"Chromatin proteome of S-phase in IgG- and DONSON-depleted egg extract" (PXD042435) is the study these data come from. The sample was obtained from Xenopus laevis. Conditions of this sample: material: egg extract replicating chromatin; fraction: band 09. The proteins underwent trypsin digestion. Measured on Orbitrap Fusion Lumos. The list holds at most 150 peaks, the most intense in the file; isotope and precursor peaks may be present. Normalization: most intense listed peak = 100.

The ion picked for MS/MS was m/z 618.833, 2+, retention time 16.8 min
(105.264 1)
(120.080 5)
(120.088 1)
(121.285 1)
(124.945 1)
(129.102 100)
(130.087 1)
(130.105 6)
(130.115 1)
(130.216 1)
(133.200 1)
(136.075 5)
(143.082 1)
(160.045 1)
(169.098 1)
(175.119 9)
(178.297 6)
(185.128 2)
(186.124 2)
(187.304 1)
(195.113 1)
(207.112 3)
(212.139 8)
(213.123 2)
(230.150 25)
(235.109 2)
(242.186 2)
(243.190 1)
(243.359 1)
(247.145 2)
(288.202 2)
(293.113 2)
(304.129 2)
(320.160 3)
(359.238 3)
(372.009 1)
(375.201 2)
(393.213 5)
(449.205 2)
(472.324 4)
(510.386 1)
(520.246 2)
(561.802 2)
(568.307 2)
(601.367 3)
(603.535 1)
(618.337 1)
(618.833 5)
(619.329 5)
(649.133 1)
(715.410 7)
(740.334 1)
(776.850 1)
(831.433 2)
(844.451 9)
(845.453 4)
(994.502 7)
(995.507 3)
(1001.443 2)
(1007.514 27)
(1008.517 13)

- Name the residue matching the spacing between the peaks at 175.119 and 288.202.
  The difference is 113.083, which corresponds to leucine or isoleucine (L/I), residue mass 113.084.

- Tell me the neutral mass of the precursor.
  Mass (neutral) 1235.651 Da, computed as (m/z − 1.00728) × 2.

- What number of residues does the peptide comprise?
  The peptide has 10 residues.

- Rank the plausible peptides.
  TKYENELALR, near certain, 99%

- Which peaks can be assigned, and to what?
  Imm-Y (136.075) | y1 (175.119) | internal LA (185.128) | b2-H2O (212.139) | b2-NH3 (213.123) | b2 (230.150) | y2 (288.202) | internal YE (293.113) | y3 (359.238) | b3-H2O (375.201) | b3 (393.213) | y4 (472.324) | y9++ (568.307) | y5 (601.367) | parent++ (618.833) | parent++ 13C (619.329) | y6 (715.410) | y7 (844.451) | y7 13C (845.453) | y8 (1007.514) | y8 13C (1008.517)

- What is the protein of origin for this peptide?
  Keratin, type I cytoskeletal 19 (krt19.S, Q05AX6), residues 206 to 215 (not unique: other genes encoding it, 3).